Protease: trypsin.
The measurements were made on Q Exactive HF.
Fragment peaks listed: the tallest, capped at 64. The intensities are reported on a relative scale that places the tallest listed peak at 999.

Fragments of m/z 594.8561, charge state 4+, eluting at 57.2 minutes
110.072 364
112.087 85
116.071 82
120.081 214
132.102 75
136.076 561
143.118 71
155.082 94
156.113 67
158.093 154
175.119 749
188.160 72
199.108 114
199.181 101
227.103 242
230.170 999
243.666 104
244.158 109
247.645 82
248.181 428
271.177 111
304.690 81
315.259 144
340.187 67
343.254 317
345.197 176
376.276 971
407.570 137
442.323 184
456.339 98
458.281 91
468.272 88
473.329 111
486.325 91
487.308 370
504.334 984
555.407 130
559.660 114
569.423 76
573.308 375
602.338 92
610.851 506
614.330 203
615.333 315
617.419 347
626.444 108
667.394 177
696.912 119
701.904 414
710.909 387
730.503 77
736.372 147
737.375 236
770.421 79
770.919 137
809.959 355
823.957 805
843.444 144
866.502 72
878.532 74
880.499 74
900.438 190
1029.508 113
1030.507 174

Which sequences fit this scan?
(tmt)-LVLAHDRADLSPELLQK(tmt) (confident)

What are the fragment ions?
y_1 +K(tmt): 376.276
y_2 +Q: 504.334
y_3 +L: 617.419
y_4 +L: 730.503
b_1 +(tmt)-L: 343.254
b_2 +V: 442.323
b_3 +L: 555.407
b_4 +A: 626.444
b_6 +HD: 878.532
b_9^2 +RAD: 610.851
b_9^3: 407.570
b_10^2 +L: 667.394
b_11^2 +S: 710.909
b_13^2 +PE: 823.957
b_14^2 +L: 880.499
y_2-H2O: 486.325
y_2-NH3: 487.308
y_2-NH3^2: 244.158
b_9-NH3^2: 602.338
b_11-H2O^2: 701.904
a_1: 315.259
internal-PE-CO: 199.108
internal-PE: 227.103
internal-PEL: 340.187
imm H: 110.072
imm R-NH3: 112.087
whole tag: 230.170

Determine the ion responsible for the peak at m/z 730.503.
That's y_4 at m/z 730.503, in other words the last 4 residues (LLQK), charge 1+.

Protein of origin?
Cell division topological specificity factor (minE, Q31PU2), residues 26 to 42.